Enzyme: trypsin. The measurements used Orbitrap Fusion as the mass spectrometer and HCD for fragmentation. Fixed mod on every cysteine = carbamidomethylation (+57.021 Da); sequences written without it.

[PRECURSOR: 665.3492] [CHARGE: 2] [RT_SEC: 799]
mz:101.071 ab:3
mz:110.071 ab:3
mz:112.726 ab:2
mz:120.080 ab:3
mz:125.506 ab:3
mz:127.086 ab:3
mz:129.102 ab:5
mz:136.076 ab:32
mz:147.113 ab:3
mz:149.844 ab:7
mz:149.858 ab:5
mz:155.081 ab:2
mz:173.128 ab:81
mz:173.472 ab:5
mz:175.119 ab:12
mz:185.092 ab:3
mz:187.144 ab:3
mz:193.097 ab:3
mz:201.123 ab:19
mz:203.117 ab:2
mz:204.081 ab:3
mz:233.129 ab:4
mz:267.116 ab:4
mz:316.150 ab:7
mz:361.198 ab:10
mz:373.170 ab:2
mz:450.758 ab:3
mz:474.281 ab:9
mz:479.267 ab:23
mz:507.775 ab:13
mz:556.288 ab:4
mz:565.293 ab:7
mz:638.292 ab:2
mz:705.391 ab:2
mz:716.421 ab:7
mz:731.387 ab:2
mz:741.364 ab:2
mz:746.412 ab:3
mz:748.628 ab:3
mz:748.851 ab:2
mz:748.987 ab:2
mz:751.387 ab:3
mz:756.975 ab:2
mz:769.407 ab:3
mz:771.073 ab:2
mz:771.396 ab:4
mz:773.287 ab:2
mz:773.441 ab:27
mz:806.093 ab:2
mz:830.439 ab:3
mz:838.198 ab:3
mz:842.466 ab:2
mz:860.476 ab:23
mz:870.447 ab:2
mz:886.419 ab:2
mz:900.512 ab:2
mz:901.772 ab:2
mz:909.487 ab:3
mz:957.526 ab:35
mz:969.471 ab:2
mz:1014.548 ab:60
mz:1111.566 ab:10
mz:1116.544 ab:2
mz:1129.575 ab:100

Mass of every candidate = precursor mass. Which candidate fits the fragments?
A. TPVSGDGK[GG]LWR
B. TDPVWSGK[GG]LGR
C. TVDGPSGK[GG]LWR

Option C. Matching the b and y ions to the spectrum gives 5 for A, 1 for B and 15 for C.

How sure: confident
Peaks accounted for: y_1+ = 175.119, y_2+ = 361.198, y_3+ = 474.281, y_4+ = 716.421, y_5+ = 773.441, y_6+ = 860.476, y_7+ = 957.526, y_7++ = 479.267, y_8+ = 1014.548, y_8++ = 507.775, y_9+ = 1129.575, y_9++ = 565.293, b_2+ = 201.123, b_3+ = 316.150, b_4+ = 373.170, y_6-H2O+ = 842.466, y_9-H2O+ = 1111.566, y_9-H2O++ = 556.288, a_2+ = 173.128, internal GP-CO = 127.086, internal GP = 155.081, internal PS = 185.092